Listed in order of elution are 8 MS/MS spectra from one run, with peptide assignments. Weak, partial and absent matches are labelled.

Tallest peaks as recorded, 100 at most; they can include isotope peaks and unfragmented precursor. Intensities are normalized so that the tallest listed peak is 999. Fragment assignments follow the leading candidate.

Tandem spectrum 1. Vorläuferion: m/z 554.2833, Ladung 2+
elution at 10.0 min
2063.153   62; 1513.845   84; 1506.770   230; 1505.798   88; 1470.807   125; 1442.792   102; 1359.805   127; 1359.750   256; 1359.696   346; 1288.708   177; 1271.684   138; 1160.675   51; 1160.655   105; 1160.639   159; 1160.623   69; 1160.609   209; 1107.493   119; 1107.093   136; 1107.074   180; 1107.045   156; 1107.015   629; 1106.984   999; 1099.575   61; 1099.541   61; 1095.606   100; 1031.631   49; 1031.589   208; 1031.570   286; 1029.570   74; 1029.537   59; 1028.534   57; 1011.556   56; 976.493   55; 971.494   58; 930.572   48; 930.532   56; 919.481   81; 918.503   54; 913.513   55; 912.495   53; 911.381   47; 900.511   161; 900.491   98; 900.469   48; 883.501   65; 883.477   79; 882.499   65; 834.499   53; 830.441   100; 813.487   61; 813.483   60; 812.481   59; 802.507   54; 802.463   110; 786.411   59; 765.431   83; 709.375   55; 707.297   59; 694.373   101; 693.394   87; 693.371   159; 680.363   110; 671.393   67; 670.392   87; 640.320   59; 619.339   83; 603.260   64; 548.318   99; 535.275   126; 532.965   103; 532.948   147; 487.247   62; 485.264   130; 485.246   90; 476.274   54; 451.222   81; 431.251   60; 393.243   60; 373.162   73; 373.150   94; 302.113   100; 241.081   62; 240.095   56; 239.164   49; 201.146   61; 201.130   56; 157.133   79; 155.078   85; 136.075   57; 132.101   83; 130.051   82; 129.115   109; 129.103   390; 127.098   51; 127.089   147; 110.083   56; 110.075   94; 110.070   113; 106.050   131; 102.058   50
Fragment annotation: none
Peptide call: none found
Precursor neutral mass: 1106.552 Da

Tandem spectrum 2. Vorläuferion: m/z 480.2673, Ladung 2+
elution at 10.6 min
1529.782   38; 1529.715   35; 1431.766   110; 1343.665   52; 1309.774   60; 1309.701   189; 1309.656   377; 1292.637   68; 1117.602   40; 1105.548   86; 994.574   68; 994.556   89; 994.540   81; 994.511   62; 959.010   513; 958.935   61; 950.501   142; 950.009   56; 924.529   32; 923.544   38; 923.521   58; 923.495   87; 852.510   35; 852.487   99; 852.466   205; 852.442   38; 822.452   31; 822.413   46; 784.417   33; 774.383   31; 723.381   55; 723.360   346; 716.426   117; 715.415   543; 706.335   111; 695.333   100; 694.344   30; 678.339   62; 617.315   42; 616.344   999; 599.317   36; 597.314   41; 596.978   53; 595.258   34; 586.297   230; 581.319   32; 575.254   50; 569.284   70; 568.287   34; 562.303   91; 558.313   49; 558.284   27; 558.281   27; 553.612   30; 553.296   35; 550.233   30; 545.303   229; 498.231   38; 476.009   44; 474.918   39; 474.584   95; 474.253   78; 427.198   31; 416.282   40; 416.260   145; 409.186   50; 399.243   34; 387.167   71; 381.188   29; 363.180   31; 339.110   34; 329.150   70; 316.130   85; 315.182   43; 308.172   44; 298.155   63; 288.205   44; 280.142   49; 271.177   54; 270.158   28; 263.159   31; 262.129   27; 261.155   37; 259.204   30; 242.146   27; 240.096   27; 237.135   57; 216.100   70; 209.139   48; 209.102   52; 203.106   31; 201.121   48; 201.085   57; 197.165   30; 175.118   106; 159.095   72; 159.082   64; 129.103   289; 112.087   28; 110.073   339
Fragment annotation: none
Peptide call: unassigned
Precursor neutral mass: 958.520 Da

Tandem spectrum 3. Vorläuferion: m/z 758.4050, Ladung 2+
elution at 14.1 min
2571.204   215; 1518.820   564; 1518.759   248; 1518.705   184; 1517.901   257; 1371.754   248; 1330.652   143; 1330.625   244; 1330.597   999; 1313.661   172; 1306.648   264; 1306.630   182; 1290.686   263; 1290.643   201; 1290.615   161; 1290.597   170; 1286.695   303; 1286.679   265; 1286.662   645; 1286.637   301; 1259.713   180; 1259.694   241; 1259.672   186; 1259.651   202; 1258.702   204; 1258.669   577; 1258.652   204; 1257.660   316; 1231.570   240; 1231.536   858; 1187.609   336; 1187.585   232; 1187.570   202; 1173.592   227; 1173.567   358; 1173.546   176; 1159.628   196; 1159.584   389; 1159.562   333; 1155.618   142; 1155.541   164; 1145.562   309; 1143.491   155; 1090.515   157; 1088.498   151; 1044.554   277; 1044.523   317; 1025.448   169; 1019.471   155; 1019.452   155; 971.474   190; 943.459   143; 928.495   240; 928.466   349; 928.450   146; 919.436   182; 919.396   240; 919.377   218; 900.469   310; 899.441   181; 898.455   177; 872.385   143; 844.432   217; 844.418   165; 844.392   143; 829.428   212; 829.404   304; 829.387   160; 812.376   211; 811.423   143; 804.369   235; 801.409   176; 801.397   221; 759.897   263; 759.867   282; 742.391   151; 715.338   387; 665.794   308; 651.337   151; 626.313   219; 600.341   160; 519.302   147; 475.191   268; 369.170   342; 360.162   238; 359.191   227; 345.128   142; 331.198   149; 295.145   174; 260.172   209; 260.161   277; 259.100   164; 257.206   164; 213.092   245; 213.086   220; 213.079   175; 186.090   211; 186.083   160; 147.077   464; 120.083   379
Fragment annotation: none
Peptide call: not identified
Precursor neutral mass: 1514.795 Da

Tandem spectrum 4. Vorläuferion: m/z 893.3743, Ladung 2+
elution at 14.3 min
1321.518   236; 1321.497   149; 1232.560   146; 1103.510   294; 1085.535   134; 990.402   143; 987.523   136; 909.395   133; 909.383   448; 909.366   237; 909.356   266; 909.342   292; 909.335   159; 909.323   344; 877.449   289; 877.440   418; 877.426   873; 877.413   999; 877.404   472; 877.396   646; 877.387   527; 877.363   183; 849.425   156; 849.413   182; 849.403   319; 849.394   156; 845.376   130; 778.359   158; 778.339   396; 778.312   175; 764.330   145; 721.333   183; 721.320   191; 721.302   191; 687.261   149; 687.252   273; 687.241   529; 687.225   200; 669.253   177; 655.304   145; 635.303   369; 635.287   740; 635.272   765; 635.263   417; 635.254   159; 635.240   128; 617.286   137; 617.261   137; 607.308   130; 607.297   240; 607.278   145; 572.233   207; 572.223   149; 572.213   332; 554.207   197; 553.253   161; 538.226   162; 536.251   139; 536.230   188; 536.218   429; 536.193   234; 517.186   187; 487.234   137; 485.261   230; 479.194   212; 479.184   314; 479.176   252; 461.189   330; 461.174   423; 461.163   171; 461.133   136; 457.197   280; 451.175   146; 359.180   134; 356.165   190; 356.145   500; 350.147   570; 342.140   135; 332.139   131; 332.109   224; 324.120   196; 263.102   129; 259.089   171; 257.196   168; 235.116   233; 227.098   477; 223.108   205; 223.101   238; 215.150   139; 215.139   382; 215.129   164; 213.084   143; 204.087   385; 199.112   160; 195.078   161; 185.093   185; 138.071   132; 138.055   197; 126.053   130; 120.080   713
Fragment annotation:
y2	223.108
y5	554.207
y8	909.342
b6	721.320
b7	778.339
b8	877.404
b10	1103.510
b11	1232.560
y5-18	536.193
y9-18	990.402
a2	215.139
a8	849.413
imm(F)	120.080
Peptide call: LEPDHEGVPEETDDFG
Estimated confidence: 0.80
Alternatives: something unlisted [0.20]
Precursor neutral mass: 1784.734 Da

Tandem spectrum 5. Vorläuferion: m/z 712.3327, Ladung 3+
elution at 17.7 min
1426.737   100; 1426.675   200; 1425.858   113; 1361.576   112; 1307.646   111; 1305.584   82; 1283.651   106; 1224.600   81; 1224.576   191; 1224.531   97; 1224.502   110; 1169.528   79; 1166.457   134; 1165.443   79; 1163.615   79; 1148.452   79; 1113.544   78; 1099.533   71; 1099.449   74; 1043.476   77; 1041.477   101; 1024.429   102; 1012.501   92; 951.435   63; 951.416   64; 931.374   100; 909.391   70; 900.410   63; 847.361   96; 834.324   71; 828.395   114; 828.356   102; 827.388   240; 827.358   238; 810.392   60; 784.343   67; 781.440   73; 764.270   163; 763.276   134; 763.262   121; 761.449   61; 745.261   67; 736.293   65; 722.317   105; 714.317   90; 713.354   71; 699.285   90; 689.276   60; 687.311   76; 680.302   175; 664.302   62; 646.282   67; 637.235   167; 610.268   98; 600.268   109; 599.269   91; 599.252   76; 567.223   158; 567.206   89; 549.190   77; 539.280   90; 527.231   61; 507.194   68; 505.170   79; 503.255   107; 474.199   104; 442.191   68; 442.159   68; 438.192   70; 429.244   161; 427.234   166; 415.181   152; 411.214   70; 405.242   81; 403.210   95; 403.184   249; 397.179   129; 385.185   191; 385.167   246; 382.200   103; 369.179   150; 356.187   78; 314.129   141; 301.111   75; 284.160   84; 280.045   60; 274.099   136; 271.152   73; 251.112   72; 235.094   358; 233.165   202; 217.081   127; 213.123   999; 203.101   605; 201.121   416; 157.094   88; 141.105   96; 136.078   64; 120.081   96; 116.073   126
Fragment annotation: none
Peptide call: unknown
Precursor neutral mass: 2133.976 Da

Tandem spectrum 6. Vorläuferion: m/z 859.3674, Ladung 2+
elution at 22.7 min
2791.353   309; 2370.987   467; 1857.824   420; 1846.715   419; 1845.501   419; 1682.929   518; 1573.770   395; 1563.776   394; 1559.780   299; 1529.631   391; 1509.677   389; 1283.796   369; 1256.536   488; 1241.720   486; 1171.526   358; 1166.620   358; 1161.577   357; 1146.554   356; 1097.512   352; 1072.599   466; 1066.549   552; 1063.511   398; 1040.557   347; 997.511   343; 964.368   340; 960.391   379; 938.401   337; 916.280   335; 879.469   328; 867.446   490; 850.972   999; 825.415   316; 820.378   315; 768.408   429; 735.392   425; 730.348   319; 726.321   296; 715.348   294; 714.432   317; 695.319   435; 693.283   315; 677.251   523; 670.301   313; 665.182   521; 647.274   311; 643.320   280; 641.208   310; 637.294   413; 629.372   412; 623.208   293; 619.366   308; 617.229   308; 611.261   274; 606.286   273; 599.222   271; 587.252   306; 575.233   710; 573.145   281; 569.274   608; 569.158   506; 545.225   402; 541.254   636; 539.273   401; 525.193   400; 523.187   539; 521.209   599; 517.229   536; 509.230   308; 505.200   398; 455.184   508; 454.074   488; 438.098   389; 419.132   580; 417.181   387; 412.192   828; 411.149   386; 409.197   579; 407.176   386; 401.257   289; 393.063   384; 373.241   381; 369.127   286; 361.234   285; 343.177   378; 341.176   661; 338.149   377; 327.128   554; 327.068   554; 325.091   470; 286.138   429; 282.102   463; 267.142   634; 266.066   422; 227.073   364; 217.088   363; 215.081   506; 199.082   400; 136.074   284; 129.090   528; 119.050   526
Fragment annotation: none
Peptide call: no confident match
Precursor neutral mass: 1716.720 Da

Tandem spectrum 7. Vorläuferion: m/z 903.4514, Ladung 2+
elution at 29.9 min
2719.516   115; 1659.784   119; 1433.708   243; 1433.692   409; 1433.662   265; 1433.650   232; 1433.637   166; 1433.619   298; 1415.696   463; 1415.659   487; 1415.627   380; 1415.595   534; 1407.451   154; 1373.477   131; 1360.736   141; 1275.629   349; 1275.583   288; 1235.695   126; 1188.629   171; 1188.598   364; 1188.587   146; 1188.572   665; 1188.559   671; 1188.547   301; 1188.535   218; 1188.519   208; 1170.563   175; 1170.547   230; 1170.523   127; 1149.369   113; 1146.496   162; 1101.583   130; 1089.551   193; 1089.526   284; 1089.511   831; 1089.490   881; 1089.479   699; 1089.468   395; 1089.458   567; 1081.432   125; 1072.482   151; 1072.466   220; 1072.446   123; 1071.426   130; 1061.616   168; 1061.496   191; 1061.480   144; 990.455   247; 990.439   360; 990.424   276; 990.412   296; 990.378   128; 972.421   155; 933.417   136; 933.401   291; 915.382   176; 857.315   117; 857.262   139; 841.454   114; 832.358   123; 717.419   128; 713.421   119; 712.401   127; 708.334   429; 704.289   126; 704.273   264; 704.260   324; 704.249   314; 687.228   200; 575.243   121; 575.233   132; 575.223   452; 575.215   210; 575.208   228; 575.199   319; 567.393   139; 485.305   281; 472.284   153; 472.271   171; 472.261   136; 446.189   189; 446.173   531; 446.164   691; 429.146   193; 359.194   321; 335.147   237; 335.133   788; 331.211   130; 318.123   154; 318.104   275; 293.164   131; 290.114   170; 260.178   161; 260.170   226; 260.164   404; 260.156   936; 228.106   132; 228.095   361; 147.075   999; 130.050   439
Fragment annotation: none
Peptide call: not identified
Precursor neutral mass: 1804.888 Da

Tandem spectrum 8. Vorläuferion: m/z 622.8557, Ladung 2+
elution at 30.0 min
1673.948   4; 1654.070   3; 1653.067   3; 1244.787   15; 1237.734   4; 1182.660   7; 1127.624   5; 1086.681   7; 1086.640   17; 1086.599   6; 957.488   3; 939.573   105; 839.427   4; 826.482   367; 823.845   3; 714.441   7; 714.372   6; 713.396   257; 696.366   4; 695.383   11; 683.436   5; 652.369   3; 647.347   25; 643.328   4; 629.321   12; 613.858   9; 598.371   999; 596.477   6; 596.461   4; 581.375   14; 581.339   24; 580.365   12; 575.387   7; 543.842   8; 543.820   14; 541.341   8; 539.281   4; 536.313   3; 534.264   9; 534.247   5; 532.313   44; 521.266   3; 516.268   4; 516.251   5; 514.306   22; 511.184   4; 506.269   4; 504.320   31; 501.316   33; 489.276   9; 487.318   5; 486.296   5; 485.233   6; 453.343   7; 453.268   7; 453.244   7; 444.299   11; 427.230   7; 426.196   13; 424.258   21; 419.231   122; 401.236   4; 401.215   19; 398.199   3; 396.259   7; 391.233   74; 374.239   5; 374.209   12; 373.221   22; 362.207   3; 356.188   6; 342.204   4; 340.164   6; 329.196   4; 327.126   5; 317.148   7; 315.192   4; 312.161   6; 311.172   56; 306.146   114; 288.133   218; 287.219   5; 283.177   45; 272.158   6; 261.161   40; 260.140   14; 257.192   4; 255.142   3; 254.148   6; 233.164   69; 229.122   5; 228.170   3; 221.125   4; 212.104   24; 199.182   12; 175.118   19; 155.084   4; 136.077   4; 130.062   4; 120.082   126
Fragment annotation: none
Peptide call: unknown
Precursor neutral mass: 1243.697 Da

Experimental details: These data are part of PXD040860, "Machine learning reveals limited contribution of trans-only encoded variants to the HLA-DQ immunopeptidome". Sample source (organism): Homo sapiens. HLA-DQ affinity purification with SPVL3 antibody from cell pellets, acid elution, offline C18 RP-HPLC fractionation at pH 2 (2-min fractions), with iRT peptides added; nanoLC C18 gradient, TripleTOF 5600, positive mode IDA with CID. Recorded for this sample: run type: fraction series; strain: IHW09090; material: HLA-homozygous B lymphoblastoid cells; medium: RPMI with 15% fetal bovine serum and sodium pyruvate; extract: HLA-DQ-bound peptides (SPVL3 antibody affinity eluate); fraction: RP-HPLC fraction 19. No digest: the peptides were measured without adding a protease. Which instrument? TripleTOF 5600.